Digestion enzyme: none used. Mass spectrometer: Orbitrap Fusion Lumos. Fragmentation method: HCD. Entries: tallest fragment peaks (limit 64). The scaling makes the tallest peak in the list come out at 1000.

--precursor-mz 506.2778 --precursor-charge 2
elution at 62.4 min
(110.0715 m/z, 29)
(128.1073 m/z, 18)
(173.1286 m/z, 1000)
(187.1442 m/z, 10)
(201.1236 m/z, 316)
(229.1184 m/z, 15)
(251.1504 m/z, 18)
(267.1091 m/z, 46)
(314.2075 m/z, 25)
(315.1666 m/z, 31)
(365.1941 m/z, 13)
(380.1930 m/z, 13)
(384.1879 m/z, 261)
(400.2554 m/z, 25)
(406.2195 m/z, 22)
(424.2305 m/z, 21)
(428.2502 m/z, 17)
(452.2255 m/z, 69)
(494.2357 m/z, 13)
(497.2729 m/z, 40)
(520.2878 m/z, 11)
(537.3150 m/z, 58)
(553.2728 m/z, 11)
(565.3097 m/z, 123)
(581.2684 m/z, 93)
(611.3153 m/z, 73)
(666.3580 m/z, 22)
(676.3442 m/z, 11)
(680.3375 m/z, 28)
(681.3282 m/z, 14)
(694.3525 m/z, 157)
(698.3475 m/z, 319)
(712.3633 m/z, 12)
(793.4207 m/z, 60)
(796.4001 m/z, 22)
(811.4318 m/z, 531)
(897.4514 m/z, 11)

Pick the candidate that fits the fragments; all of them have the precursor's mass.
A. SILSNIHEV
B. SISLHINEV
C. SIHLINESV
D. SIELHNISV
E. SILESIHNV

A, which is SILSNIHEV. b and y ions with a match: 8 for A, 4 for B, 3 for C, 4 for D and 5 for E.

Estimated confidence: almost certain
Ions assigned:
173.1286 → a2+
811.4318 → y7+
698.3475 → y6+
201.1236 → b2+
384.1879 → y3+
611.3153 → y5+
452.2255 → internal-SNIH
793.4207 → y7-H2O+
267.1091 → internal-HE
497.2729 → y4+
315.1666 → internal-LSN
110.0715 → imm(H)
680.3375 → y6-H2O+
314.2075 → b3+
406.2195 → y7++
251.1504 → internal-IH
428.2502 → internal-ILSN
229.1184 → y2-H2O+
494.2357 → internal-NIHE
380.1930 → internal-IHE
365.1941 → internal-NIH